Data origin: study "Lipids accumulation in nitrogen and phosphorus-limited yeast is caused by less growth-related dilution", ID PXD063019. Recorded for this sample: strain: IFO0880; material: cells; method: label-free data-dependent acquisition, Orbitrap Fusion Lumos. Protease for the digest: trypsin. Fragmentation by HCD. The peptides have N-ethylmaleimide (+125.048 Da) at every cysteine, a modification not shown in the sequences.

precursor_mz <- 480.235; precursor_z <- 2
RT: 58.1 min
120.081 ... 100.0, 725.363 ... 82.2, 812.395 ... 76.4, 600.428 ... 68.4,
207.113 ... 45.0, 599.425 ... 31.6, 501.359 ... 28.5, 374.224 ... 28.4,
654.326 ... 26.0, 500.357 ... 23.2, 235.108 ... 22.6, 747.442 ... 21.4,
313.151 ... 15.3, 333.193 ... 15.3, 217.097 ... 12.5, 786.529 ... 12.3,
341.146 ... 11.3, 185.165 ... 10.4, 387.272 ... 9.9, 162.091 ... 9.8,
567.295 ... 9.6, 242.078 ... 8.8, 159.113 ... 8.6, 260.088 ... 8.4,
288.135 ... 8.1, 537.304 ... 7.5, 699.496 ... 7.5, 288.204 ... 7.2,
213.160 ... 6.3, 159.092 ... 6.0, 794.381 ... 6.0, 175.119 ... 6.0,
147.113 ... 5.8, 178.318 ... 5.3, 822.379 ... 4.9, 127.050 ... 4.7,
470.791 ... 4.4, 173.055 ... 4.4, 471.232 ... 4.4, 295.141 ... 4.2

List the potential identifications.
- FSASSFWK - 0.99

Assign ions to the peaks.
147.113 y1
333.193 y2
567.295 y4
654.326 y5
725.363 y6
812.395 y7
235.108 b2
794.381 y7-H2O
217.097 b2-H2O
288.135 b3-H2O
207.113 a2
471.232 p-H2O++
120.081 immonium F
159.092 immonium W
Looks chimeric with: GDSVVLVLR (2+), giving b2 173.055, y1 175.119, b3 260.088, y2 288.204, y3 387.272, y4 500.357, y5 599.425